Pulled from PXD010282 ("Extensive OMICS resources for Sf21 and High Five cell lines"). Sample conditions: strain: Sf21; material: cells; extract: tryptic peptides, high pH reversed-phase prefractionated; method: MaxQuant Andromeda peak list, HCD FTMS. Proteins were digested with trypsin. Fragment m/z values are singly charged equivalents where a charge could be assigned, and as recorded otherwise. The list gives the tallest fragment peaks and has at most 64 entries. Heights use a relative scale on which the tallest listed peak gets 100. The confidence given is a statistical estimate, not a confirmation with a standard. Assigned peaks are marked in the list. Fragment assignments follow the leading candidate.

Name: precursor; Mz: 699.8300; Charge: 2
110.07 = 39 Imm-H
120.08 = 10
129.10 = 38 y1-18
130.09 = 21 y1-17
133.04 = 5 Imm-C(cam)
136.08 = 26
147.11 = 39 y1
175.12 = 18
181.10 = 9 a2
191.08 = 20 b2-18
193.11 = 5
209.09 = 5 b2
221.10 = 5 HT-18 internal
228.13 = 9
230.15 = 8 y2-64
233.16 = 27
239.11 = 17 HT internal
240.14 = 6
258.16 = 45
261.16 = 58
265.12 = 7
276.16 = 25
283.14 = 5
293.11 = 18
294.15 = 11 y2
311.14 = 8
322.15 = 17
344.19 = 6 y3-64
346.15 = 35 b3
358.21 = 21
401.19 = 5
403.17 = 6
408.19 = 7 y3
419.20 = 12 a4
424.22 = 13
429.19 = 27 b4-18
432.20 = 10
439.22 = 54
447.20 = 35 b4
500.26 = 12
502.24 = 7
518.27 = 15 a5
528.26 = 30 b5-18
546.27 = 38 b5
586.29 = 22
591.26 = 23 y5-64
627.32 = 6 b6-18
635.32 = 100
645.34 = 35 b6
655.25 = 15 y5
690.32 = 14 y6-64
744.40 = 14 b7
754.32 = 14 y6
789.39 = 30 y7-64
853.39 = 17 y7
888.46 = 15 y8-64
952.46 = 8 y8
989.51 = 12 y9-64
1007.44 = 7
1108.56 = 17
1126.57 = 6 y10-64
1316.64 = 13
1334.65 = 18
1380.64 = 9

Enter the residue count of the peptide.
Peptide length = 12 residues.

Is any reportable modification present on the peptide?
Yes, the peptide is modified: cyclisation to pyroglutamate on the N-terminus, carbamidomethylation on C9 and oxidation on M11.

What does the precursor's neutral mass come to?
Evaluating 2 × (m/z − 1.00728) gives 1397.645 Da.

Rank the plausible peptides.
#1 [Gln->pyro-Glu]-QPHTVVVSC[Carbamidomethyl]NM[Oxidation]K	0.99

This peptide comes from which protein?
Developmentally-regulated GTP-binding protein 2 (LOC118264348, A0A2H1VPR7, Spodoptera frugiperda), residues 262 to 273.

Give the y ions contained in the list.
y1, y2, y3, y5, y6, y7 and y8.

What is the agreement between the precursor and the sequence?
The mass error is +1.6 ppm, as the calculated m/z is 699.8289.

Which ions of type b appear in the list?
b2, b3, b4, b5, b6 and b7.